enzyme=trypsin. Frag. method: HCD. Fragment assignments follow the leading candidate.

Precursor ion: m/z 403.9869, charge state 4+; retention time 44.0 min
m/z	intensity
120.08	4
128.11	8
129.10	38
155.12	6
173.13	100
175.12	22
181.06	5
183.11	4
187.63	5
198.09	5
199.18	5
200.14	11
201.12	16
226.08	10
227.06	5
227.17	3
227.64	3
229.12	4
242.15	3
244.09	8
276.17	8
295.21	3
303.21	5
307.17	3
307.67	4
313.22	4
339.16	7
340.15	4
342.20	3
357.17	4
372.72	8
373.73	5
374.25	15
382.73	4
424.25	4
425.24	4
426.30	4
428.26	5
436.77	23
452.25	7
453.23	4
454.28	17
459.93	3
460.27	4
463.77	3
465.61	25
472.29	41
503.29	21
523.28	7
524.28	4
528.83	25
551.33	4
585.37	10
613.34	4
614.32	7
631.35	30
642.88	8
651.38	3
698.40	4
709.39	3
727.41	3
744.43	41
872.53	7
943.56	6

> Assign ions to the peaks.
m/z 175.12: y1 +R
m/z 303.21: y2 +K
m/z 374.25: y3 +A
m/z 187.63: y3 2+
m/z 503.29: y4 +E
m/z 631.35: y5 +Q
m/z 744.43: y6 +L
m/z 372.72: y6 2+
m/z 872.53: y7 +K
m/z 436.77: y7 2+
m/z 943.56: y8 +A
m/z 472.29: y8 2+
m/z 528.83: y9 2+ +L
m/z 585.37: y10 2+ +L
m/z 642.88: y11 2+ +D
m/z 201.12: b2 +TV
m/z 613.34: y5-H2O
m/z 614.32: y5-NH3
m/z 307.17: y5-H2O 2+
m/z 307.67: y5-NH3 2+
m/z 727.41: y6-NH3
m/z 428.26: y7-NH3 2+
m/z 463.77: y8-NH3 2+
m/z 698.40: y12-NH3 2+
m/z 183.11: b2-H2O
m/z 173.13: a2
m/z 199.18: internal LL-CO
m/z 200.14: internal AK
m/z 227.17: internal LL
m/z 229.12: internal DL
m/z 242.15: internal LQ
m/z 244.09: internal QD
m/z 313.22: internal LAK
m/z 342.20: internal DLL
m/z 357.17: internal QDL
m/z 426.30: internal LLAK

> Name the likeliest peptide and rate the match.
TVQDLLAKLQEAKR (0.99)

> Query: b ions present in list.
b2.

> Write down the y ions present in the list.
y1, y2, y3, y4, y5, y6, y7, y8, y9, y10 and y11.